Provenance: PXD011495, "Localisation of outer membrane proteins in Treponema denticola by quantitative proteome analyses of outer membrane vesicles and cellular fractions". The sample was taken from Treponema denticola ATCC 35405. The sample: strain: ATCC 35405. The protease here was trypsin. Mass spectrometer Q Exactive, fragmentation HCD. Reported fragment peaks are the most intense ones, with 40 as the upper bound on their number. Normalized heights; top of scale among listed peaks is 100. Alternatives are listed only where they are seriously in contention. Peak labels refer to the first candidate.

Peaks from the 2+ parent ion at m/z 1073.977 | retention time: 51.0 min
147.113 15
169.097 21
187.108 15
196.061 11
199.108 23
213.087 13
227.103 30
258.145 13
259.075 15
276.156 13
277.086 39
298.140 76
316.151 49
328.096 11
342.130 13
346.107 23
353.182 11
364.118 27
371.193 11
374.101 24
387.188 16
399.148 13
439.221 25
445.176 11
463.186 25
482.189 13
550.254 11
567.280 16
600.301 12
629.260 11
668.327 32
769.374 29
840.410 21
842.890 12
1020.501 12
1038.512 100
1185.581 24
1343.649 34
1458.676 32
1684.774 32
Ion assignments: y9 at 1038.512, b3-18 at 298.140, b3 at 316.151, internal-EM[Oxidation] at 277.086, y12 at 1343.649, y13 at 1458.676, y15 at 1684.774, y5 at 668.327, internal-PE at 227.103, y6 at 769.374, internal-SEM[Oxidation] at 364.118, y3 at 439.221, b4 at 463.186, y10 at 1185.581, internal-PT at 199.108, internal-SEM[Oxidation]-18 at 346.107, y7 at 840.410, b2-18 at 169.097, y4 at 567.280, y1 at 147.113, internal-EM[Oxidation]-18 at 259.075, b2 at 187.108, y2-18 at 258.145, y2 at 276.156, internal-PED at 342.130, internal-PEDG at 399.148, y15(2+) at 842.890, internal-PTATTQ at 600.301, y9-18 at 1020.501, internal-PTAT at 371.193, y4-17 at 550.254, b4-18 at 445.176
Candidate: VSEM[Oxidation]PEDGTFPTATTQYEK
Estimated probability: 99%
Modifications: oxidation on M4
Explained intensity: 88%
Cleavages seen: 14 of 18
Protein match: Pyruvate ferredoxin/flavodoxin oxidoreductase family protein (TDE_0665, Q73PY0)
Taxon: Treponema denticola
Neutral mass: 2145.939 Da
Order not shown by the fragments: V1-S2, P5-E6, G8-T9, P11-T12